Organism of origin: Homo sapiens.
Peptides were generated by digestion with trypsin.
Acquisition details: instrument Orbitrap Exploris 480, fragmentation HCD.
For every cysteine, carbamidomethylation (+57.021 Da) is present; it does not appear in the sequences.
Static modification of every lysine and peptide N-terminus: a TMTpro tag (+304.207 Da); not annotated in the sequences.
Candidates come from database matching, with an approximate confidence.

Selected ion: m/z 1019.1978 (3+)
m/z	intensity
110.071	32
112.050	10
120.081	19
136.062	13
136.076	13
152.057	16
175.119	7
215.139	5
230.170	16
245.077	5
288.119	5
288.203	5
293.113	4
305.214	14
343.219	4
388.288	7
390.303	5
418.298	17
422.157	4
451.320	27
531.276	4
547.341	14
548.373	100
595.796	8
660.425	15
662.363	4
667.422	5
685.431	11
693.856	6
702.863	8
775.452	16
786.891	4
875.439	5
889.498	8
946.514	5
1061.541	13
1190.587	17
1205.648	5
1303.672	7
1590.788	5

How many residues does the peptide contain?
Residues: 21.

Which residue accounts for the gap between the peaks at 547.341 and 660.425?
The gap equals 113.084 and corresponds to leucine or isoleucine (L/I), which has a residue mass of 113.084.

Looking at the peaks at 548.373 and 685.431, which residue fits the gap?
gap=137.058; residue=histidine (H); residue mass=137.059

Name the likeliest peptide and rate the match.
IEIDNGDELTADFLYEEVHPK - 0.99

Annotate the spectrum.
548.37 y2 | 110.07 H immonium | 451.32 y1 | 120.08 F immonium | 1190.59 b8 | 418.30 b1 | 775.45 b4 | 660.43 b3 | 547.34 b2 | 305.21 cleaved tag | 1061.54 b7 | 136.08 Y immonium | 685.43 y3 | 889.50 b5 | 1303.67 b9 | 288.12 internal-TAD | 946.51 b6 | 667.42 y3-18 | 245.08 internal-DE | 1590.79 b12 | 1205.65 y7 | 215.14 internal-LT | 390.30 a1 | 343.22 y3^2 | 293.11 internal-YE | 422.16 internal-YEE

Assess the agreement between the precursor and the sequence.
Taking 1019.1967 as the calculated m/z, the error equals +1.1 ppm.

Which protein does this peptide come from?
Twinfilin-1 (TWF1, Q12792), residues 295 to 315.

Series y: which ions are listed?
y1, y2, y3 and y7.